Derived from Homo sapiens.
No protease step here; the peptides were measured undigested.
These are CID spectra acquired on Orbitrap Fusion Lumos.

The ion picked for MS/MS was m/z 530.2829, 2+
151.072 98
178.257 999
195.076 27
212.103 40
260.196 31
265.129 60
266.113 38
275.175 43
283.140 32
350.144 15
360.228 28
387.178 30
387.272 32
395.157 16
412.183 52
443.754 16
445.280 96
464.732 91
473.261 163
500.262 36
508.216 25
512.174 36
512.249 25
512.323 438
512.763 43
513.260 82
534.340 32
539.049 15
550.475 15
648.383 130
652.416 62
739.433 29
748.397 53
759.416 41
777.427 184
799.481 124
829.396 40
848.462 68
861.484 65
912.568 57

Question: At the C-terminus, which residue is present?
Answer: Residue: leucine or isoleucine (L/I).

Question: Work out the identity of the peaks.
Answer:
y3 +RVL 387.272
y4 +F 534.340
y5 +N 648.383
y6 +E 777.427
y7 +A 848.462
y8^2+ +P 473.261
b2 +NP 212.103
b3 +A 283.140
b4 +E 412.183
b7 +NFR 829.396
b8^2+ +V 464.732
y6-H2O 759.416
b2-NH3 195.076
b3-H2O 265.129
b3-NH3 266.113
b4-NH3 395.157
b5-H2O 508.216

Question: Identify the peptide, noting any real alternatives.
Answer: NPAENFRVL
Match confidence: 99%

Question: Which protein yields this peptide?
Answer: X-ray repair cross-complementing protein 5 (XRCC5, P13010), residues 593 to 601.

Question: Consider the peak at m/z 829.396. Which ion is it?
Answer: m/z 829.396 is due to b7, that is, the first 7 residues (NPAENFR), charge 1+.

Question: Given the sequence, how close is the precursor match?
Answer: The computed m/z is 530.2827; the error is therefore +0.3 ppm.

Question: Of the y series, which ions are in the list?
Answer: y3, y4, y5, y6, y7 and y8.